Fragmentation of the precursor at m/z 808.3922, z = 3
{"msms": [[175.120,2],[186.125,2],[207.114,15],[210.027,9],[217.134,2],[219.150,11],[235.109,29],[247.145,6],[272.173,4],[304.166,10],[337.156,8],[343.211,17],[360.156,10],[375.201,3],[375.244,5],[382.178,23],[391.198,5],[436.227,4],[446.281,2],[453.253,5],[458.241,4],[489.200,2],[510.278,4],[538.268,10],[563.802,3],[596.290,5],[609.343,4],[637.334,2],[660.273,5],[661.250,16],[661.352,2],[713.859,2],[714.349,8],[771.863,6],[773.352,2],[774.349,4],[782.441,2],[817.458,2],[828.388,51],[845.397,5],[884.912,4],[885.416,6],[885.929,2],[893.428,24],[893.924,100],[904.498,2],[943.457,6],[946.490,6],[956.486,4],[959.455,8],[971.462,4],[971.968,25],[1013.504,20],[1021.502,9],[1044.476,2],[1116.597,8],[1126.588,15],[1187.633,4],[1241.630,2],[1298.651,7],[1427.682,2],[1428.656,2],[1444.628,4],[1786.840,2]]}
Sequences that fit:
1. YAFVGVPFDEGN(deam)IGKPGSEDAPR (almost certain, 99%)
Mods: deamidation on N12
Intensity explained: 77%
Bonds covered: 18 of 22
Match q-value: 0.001
Order taken from the database: Y1-A2, P16-E19
Explained peaks: 893.924 -> y17++, 828.388 -> y8, 235.109 -> b2, 971.968 -> y19++, 382.178 -> b3, 1013.504 -> y10, 343.211 -> y3, 661.250 -> internal PFDEGN(deam), 1126.588 -> y11, 207.114 -> a2, 219.150 -> internal FV-CO, 360.156 -> internal PFD, 304.166 -> internal FVG, 538.268 -> b5, 1021.502 -> y20++, 714.349 -> y14++, 1298.651 -> y13, 885.416 -> y17-NH3++, 943.457 -> y18++, 771.863 -> y15++, 247.145 -> internal FV, 845.397 -> y16++, 510.278 -> a5, 956.486 -> y9, 609.343 -> a6, 458.241 -> y4, 884.912 -> y17-H2O++, 272.173 -> y2, 563.802 -> y11++, 1786.840 -> y17, 1241.630 -> y12, 489.200 -> internal PFDE, 186.125 -> internal GK, 175.120 -> y1, 637.334 -> b6, 1427.682 -> y14

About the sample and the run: Peptides were generated by digestion with trypsin. Instrument | Q Exactive.